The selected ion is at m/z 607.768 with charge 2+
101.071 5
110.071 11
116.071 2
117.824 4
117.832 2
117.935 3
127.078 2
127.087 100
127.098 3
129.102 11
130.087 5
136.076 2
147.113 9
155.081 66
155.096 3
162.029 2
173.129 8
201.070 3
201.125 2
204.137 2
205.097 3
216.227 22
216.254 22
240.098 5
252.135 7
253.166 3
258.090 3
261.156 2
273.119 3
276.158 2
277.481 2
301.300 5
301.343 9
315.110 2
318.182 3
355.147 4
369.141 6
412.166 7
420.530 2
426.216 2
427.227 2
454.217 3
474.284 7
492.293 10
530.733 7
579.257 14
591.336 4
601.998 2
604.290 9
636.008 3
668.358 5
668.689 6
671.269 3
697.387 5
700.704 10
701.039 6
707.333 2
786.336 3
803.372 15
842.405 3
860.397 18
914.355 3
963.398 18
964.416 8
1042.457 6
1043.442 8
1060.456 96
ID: GPPCGPVNCNEK
Est. probability: 0.99
Competing matches: nothing close
Modifications: none
Molecular formula: C49H79N15O17S2
Calculated mass: 1213.5220 Da
Intensity explained: 63%
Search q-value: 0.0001
Taxon: Mus musculus
Order not shown by the fragments: P6-N10
Marked peaks: y1 at 147.11, y2 at 276.16, y7 at 803.37, y8 at 860.40, y9 at 963.40, y10 at 1060.46, y10++ at 530.73, y11++ at 579.26, b2 at 155.08, b3 at 252.14, b4 at 355.15, b5 at 412.17, y1-H2O at 129.10, y1-NH3 at 130.09, y7-NH3 at 786.34, y10-H2O at 1042.46, y10-NH3 at 1043.44, a2 at 127.09, internal-PC at 201.07, internal-PCG at 258.09

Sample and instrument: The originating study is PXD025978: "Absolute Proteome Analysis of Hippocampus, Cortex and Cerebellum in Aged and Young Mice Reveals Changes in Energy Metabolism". Organism(s): Mus musculus. Recorded for this sample: strain: C57BL/10J; extract: SDS lysate, MED FASP LysC and trypsin digest. Digestion was done with trypsin. Fragmentation by HCD; spectra measured on Q Exactive HF.